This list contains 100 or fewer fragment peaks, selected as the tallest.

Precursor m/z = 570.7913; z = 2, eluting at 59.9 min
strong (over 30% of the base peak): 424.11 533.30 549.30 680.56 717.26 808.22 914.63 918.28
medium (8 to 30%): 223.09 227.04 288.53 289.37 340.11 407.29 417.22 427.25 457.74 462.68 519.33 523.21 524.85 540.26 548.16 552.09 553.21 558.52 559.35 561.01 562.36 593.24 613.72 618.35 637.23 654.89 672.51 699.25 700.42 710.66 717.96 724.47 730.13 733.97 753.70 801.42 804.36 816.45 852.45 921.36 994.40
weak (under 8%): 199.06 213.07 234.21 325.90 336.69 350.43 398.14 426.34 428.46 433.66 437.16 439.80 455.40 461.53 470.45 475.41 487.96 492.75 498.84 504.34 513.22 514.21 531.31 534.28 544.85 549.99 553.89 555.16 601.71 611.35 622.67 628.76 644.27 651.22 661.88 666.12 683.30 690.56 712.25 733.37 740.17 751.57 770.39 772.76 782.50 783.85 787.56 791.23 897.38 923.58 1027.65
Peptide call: LLYNNVSNFG
Conf.: confident, 99%
Runners-up: none close
PTMs: none
Error: +6.1 ppm
Share of listed intensity explained: 28%
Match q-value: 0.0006
Organism: Homo sapiens
Measured neutral mass: 1139.568 Da
Cleavage: one end was not made by the enzyme
Fragment annotation: a2 (199.06) | y2 (223.09) | b2 (227.04) | y4 (424.11) | b4 (504.34) | y5 (523.21) | b5 (618.35) | y6 (637.23) | b6-H2O (699.25) | b6 (717.26) | y7-H2O (733.37) | b7 (804.36) | y8-NH3 (897.38) | y8 (914.63) | b8 (918.28)

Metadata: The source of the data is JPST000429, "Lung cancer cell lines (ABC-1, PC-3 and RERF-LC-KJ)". Organism of origin: Homo sapiens. Sample conditions: strain: RERF-LC-KJ; material: cells; health: lung adenocarcinoma. Digestion protease: trypsin. Acquisition: CID on LTQ Orbitrap. Fragments were measured at unit resolution, so match them within 0.5 m/z.